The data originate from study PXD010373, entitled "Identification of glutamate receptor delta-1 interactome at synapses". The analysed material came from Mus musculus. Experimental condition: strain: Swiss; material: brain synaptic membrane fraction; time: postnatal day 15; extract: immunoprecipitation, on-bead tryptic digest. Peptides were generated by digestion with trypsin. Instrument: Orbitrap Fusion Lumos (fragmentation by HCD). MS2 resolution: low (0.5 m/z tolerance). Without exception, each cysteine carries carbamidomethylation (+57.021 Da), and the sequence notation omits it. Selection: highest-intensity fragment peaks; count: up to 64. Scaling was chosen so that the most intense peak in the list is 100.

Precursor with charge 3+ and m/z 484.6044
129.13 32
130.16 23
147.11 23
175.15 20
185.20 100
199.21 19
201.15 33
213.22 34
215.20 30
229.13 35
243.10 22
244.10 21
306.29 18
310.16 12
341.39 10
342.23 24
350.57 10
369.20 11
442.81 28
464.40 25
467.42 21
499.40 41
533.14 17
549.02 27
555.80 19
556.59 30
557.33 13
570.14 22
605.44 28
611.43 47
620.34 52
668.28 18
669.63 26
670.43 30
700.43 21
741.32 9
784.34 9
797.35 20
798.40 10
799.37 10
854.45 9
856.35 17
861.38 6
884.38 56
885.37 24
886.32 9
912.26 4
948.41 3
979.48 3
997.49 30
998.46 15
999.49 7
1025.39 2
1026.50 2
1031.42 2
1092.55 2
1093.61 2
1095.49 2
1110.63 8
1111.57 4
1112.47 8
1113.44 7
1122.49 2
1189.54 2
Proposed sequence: IVELLSETEKYK, almost certain, 99%
PTMs: none
Monoisotopic mass: 1450.7919 Da
Error: -0.4 ppm
Matched intensity: 50%
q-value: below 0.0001
Species: Mus musculus
Measured neutral mass: 1450.791 Da
Stretches of unproven order: I1-V2, T8-K10
What each peak is: y(1)-H2O+ at 129.13, y(1)+ at 147.11, a(2)+ at 185.20, b(2)+ at 213.22, y(2)+ at 310.16, b(3)+ at 342.23, y(7)++ at 442.81, y(8)++ at 499.40, y(9)++ at 555.80, y(10)-H2O++ at 611.43, y(10)++ at 620.34, y(5)+ at 668.28, b(7)+ at 784.34, y(6)+ at 797.35, y(6)+ isotope at 798.40, y(7)+ at 884.38, y(7)+ isotope at 885.37, y(8)-H2O+ at 979.48, y(8)+ at 997.49, y(8)+ isotope at 998.46, y(9)-H2O+ at 1092.55, y(9)-NH3+ at 1093.61, y(9)+ at 1110.63, y(9)+ isotope at 1111.57